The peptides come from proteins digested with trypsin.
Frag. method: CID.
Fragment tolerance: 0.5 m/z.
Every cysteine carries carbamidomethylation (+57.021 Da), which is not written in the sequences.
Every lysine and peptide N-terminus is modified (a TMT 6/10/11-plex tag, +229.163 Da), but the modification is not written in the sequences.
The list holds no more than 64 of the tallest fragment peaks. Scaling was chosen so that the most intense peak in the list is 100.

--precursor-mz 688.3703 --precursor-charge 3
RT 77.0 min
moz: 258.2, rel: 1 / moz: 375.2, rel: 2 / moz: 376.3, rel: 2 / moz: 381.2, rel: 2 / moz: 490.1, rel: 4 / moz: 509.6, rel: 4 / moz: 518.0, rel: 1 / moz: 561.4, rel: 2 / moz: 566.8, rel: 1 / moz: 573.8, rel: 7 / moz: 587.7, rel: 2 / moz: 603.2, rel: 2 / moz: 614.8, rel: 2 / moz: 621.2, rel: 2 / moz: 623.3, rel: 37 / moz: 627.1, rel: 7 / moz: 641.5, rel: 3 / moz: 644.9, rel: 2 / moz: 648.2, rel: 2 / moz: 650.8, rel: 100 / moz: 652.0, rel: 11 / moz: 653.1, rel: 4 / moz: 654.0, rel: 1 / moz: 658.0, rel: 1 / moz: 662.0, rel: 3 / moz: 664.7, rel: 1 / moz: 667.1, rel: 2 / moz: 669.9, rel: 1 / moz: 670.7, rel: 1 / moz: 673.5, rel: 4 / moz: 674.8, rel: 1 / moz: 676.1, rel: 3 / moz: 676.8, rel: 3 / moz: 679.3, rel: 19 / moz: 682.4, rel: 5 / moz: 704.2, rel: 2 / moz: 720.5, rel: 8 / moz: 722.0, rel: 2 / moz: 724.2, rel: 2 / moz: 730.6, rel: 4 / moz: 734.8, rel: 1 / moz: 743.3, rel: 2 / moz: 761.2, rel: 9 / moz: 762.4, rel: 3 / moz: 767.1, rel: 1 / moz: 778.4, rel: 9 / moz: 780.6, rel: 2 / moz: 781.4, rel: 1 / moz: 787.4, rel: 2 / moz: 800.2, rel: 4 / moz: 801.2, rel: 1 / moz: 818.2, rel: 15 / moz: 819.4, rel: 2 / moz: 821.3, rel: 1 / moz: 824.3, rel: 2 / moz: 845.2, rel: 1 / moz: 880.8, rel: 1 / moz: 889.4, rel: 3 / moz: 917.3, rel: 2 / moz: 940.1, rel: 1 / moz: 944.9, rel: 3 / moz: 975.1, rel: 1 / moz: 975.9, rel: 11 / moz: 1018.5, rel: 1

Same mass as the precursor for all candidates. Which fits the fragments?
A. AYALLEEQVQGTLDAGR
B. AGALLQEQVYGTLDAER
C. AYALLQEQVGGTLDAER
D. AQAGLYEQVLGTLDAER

C, namely AYALLQEQVGGTLDAER.

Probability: 0.99
Fragment ions: 490.1 y4, 603.2 y5, 704.2 y6, 761.2 y7, 818.2 y8, 917.3 y9, 648.2 b4, 889.4 b6, 573.8 b8²⁺, 623.3 b9²⁺, 787.4 b13²⁺, 944.9 b16²⁺, 778.4 b13-H2O²⁺, 762.4 y7 isotope, 819.4 y8 isotope